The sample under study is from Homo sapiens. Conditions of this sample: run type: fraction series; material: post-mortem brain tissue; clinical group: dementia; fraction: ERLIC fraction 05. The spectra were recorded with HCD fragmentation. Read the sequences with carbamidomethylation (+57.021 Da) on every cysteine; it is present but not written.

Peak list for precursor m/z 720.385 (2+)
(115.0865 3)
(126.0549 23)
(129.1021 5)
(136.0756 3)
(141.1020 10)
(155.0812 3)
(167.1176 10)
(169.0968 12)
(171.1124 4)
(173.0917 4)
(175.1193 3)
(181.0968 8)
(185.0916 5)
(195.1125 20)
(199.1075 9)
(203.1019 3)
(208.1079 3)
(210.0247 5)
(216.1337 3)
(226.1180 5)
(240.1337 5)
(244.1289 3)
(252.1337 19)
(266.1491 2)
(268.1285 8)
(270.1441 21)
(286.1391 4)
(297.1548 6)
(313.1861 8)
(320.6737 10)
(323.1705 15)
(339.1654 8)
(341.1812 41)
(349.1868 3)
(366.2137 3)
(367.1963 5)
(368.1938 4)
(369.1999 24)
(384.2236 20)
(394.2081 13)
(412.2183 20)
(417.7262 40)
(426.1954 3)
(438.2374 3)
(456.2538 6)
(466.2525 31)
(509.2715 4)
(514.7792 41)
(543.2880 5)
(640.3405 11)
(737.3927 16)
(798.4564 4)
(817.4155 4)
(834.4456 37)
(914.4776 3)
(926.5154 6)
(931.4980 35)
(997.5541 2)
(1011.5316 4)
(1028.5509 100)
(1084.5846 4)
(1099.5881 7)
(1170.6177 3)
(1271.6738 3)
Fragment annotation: 141.1020 is a2, 155.0812 is int. TA-H2O, 167.1176 is int. PP-CO, 169.0968 is b2, 171.1124 is int. PT-CO, 173.0917 is int. TA, 181.0968 is int. PT-H2O, 185.0916 is y2-H2O, 195.1125 is int. PP, 199.1075 is int. PT, 203.1019 is y2, 226.1180 is int. TAA-H2O, 240.1337 is int. AAP, 244.1289 is int. TAA, 252.1337 is b3-H2O, 266.1491 is int. APP, 270.1441 is b3, 313.1861 is a4, 323.1705 is b4-H2O, 341.1812 is b4, 369.1999 is y7^2, 384.2236 is a5, 394.2081 is b5-H2O, 412.2183 is b5, 417.7262 is y8^2, 438.2374 is int. PTAAP, 466.2525 is y9^2, 509.2715 is b6, 514.7792 is y10^2, 543.2880 is y5, 640.3405 is y6, 737.3927 is y7, 817.4155 is y8-NH3, 834.4456 is y8, 914.4776 is y9-NH3, 931.4980 is y9, 1011.5316 is y10-NH3, 1028.5509 is y10, 1099.5881 is y11, 1170.6177 is y12, 1271.6738 is y13
Potential peptides:
#1 APTAAPPPPPPSRPS (confidence 99%)
PTMs: none; Intensity explained: 84%; Bonds covered: 10 of 14; Measured neutral mass: 1438.755 Da; Residues the ladder does not order: A1-P2, P11-R13, P14-S15